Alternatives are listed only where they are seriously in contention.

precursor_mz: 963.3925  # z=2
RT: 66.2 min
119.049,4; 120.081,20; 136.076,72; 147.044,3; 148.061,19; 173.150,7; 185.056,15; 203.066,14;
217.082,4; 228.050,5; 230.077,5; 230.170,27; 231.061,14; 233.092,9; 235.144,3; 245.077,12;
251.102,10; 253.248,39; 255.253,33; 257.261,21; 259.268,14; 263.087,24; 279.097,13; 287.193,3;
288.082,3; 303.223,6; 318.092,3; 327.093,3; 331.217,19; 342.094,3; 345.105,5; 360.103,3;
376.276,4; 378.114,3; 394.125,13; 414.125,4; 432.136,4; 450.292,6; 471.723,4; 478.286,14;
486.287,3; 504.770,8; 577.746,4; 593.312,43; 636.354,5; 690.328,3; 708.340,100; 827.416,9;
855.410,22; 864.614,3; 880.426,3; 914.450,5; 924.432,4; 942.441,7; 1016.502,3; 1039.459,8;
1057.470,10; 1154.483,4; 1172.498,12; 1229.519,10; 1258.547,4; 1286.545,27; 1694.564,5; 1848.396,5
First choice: [+229.1629]-TFDDFSDDGGVYDDE (0.99)
Formula: C80[13C]4H113N16[15N]O35 | Error: +0.8 ppm | Matched intensity: 74% | Backbone bonds with an ion: 13 of 14 | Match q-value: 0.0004 | Precursor neutral mass: 1924.770 Da | Order taken from the database: V11-Y12
Interpreted peaks:
| m/z | ion |
|---|---|
| 120.081 | imm F |
| 136.076 | imm Y |
| 148.061 | y1 |
| 185.056 | internal-SD-H2O |
| 203.066 | internal-SD |
| 230.077 | internal-DGG |
| 230.170 | whole tag |
| 231.061 | internal-DD |
| 245.077 | y2-H2O |
| 251.102 | internal-YD-CO |
| 263.087 | y2 |
| 279.097 | internal-YD |
| 288.082 | internal-DDG |
| 303.223 | a1 |
| 318.092 | internal-SDD |
| 331.217 | b1 |
| 345.105 | internal-DDGG |
| 360.103 | y3-H2O |
| 378.114 | y3 |
| 394.125 | internal-YDD |
| 450.292 | a2 |
| 478.286 | b2 |
| 593.312 | b3 |
| 690.328 | b4-H2O |
| 708.340 | b4 |
| 827.416 | a5 |
| 855.410 | b5 |
| 914.450 | a6 |
| 924.432 | b6-H2O |
| 942.441 | b6 |
| 1039.459 | b7-H2O |
| 1057.470 | b7 |
| 1154.483 | b8-H2O |
| 1172.498 | b8 |
| 1229.519 | b9 |
| 1258.547 | a10 |
| 1286.545 | b10 |

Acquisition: Biological source: Lathyrus oleraceus subsp. oleraceus. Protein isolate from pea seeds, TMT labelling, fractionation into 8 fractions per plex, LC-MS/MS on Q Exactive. Experimental condition: material: seed protein isolate. Protease: trypsin. The measurements were made on Q Exactive.